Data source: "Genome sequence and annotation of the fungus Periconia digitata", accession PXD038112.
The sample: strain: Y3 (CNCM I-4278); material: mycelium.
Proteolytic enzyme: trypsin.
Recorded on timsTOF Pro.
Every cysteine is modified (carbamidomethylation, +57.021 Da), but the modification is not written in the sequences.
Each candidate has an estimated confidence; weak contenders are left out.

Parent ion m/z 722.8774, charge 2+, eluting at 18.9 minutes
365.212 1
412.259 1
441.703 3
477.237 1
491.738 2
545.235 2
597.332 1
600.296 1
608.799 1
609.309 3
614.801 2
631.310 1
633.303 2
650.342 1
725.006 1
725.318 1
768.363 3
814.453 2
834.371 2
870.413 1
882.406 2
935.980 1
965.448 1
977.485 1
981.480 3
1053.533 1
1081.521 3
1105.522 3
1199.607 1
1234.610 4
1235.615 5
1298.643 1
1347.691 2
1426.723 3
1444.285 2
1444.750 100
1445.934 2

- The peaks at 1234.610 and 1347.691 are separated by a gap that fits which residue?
  Gap: 113.081 | Match: leucine or isoleucine (L/I) | Residue mass: 113.084

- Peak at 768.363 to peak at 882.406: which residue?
  A residue mass of 114.043, that of asparagine (N), matches the observed gap of 114.043.

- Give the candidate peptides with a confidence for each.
  PIEQYHNVVFAK (99%)

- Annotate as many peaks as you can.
  precursor = 1444.750, y10 13C = 1235.615, y10 = 1234.610, b8 = 981.480, y10-NH3 2+ = 609.309, b6 = 768.363, b7 2+ = 441.703, y7 = 814.453, b7 = 882.406, y11 = 1347.691, b5 = 631.310, y10-H2O 2+ = 608.799, y3 = 365.212, b11 = 1298.643

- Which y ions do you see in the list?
  y3, y7, y10 and y11.

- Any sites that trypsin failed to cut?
  It has none.